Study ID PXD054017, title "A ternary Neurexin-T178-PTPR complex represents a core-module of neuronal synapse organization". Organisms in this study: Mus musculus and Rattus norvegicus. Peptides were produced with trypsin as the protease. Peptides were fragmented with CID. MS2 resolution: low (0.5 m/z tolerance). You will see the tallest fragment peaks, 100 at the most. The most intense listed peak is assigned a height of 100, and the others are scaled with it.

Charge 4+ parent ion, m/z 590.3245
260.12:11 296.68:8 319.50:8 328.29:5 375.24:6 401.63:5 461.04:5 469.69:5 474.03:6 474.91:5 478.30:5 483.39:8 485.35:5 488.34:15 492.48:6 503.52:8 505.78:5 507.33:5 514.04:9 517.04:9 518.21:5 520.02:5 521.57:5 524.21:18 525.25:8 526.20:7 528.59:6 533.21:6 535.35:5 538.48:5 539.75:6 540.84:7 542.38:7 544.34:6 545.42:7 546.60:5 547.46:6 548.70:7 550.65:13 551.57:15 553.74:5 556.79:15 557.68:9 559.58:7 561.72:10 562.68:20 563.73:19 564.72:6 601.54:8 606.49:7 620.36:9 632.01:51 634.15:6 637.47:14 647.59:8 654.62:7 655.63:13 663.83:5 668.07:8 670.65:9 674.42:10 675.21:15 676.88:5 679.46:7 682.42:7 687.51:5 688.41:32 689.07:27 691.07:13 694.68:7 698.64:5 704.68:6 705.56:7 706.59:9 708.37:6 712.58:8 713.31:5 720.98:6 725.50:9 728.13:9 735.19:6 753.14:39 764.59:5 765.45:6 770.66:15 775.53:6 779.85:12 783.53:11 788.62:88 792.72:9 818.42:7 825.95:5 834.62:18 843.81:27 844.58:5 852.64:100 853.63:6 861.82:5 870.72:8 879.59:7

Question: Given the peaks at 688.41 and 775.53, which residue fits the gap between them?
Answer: The residue matching the gap of 87.12 is serine (S), residue mass 87.03.

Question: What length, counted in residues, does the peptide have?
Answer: 21 residues in total.

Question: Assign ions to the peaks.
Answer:
260.12	y2 +LK
375.24	y3 +D
488.34	y4 +I
601.54	y5 +L
688.41	y6 +S
775.53	y7 +S
517.04	y9²⁺ +KE
632.01	y11²⁺ +TE
753.14	y13²⁺ +EL
788.62	y14²⁺ +A
852.64	y15²⁺ +Q
542.38	b5
783.53	b7 +LQ
728.13	b13²⁺
792.72	b14²⁺ +E
524.21	b5-H2O
637.47	b6-H2O

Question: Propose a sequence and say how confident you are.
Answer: EKVNALQAELTEKESSLIDLK
Estimated confidence: 99%

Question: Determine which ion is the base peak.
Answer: m/z 852.64 is identified as y15²⁺, representing the last 15 residues (QAELTEKESSLIDLK), charge 2+.

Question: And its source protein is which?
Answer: ERC protein 2 (Erc2, Q6PH08, Mus musculus), residues 627 to 647 (other genes whose proteins hold it: 2).

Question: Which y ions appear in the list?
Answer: y2, y3, y4, y5, y6, y7, y9, y11, y13, y14 and y15.

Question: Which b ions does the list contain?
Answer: b5, b7, b13 and b14.